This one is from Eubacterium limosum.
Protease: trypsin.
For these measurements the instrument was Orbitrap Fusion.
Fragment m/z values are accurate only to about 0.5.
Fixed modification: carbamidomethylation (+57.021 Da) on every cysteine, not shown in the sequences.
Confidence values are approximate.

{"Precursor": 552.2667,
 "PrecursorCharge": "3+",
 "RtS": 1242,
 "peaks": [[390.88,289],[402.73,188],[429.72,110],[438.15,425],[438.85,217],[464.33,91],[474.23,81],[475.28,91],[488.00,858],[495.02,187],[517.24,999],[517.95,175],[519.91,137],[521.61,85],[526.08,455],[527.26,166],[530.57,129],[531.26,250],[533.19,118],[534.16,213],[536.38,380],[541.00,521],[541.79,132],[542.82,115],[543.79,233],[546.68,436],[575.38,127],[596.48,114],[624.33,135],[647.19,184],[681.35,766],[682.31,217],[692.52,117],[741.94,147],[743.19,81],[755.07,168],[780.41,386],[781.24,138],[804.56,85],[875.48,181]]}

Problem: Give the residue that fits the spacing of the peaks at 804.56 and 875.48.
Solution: That is a gap of 70.92, so it matches alanine (A) (residue mass 71.04).

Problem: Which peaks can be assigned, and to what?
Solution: y4 at 464.33; y5 +C at 624.33; y6 +G at 681.35; y7 +V at 780.41; y7^2 at 390.88; b7 at 804.56; b7^2 at 402.73; b8 +A at 875.48; b8^2 at 438.15; b9^2 +V at 488.00; b11^2 +GC at 596.48; b14^2 or y14-H2O^2 at 755.07; precursor-H2O^3 at 546.68; y7 13C at 781.24

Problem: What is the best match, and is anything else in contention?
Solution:
1. KYTEPNAAVGCGPYK - 0.99

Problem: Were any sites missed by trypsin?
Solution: missed=1; after K1.

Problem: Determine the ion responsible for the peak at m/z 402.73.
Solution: At m/z 402.73: b7^2, corresponding to the first 7 residues (KYTEPNA), charge 2+.

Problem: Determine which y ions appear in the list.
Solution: y4, y5, y6 and y7.